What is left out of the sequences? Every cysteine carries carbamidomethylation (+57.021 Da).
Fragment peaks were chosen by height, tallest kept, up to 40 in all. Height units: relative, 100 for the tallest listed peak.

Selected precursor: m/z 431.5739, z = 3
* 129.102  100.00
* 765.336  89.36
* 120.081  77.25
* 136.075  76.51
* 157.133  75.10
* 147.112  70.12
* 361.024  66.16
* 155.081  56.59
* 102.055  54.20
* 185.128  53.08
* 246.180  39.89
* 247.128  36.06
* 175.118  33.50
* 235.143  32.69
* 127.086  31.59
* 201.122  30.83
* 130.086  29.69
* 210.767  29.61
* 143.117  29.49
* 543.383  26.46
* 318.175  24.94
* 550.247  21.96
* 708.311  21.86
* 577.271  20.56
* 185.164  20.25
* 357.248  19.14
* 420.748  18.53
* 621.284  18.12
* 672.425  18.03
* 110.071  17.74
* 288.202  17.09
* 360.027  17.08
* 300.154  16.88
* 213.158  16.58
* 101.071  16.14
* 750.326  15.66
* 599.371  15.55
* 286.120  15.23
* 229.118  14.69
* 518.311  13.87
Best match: KEYEAELALVK (99%)
Modifications: none; Formula: C59H97N13O19; Calculated mass: 1291.7024 Da; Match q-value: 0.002; Protein match: ATP synthase subunit d, mitochondrial (LOC116302693, A0A6P8ILQ7); Protein positions: 113-123; Neutral mass: 1291.700 Da; Specificity: one end was not made by the enzyme; Order not shown by the fragments: K1-E4, L7-L9
Assignments:
  102.06 immonium E
  129.10 y1-H2O
  130.09 y1-NH3
  136.08 immonium Y
  147.11 y1
  246.18 y2
  543.38 y5
  550.25 b4
  621.28 b5
  672.43 y6
  750.33 b6

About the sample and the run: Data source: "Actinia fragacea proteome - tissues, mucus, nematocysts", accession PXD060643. The sample was taken from Actinia fragacea. The sample: extract: SDT buffer protein extract, trypsin digest. The digest was prepared with trypsin. The measurements used Q Exactive HF as the mass spectrometer and HCD for fragmentation.